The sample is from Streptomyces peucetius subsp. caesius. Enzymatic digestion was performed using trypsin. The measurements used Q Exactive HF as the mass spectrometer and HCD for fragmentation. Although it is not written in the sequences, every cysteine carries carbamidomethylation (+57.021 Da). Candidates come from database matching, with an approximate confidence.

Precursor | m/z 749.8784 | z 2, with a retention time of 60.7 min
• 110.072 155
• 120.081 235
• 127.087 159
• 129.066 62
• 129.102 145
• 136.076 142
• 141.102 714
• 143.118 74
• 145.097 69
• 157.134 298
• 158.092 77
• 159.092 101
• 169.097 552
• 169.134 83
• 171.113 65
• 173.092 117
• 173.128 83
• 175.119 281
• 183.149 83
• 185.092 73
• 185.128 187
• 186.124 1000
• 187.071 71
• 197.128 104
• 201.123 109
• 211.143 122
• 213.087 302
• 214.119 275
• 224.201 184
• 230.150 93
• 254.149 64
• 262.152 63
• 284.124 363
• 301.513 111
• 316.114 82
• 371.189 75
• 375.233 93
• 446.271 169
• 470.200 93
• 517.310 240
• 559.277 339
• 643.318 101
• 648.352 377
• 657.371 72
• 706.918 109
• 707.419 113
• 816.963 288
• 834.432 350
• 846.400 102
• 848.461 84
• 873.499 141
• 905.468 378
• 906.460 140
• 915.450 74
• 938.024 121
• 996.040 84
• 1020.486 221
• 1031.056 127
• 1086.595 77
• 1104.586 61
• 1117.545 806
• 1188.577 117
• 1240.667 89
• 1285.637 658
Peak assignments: 175.119 = y1 +R; 262.152 = y2 +S; 375.233 = y3 +L; 446.271 = y4 +A; 517.310 = y5 +A; 648.352 = y6 +M; 834.432 = y7 +W; 905.468 = y8 +A; 1020.486 = y9 +D; 1117.545 = y10 +P; 559.277 = y10^2+; 1188.577 = y11 +A; 1285.637 = y12 +P; 643.318 = y12^2+; 214.119 = b2 +NV; 158.092 = y1-NH3; 186.124 = a2; 141.102 = int. PA-CO; 157.134 = int. AL-CO; 169.097 = int. PA; 169.134 = int. VP-CO; 173.128 = int. LS-CO; 185.092 = int. PD-CO; 185.128 = int. AL; 187.071 = int. DA; 197.128 = int. VP; 201.123 = int. LS; 213.087 = int. PD; 284.124 = int. APD; 159.092 = imm(W)
Peptide call: NVPAPDAWMAALSR (confidence 99%)
Modified residues: none | Elemental formula: C66H103N19O19S | Monoisotopic mass: 1497.7398 Da | Error: +1.6 ppm | Share of listed intensity explained: 69% | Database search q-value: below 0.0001 | Stretches of unproven order: N1-V2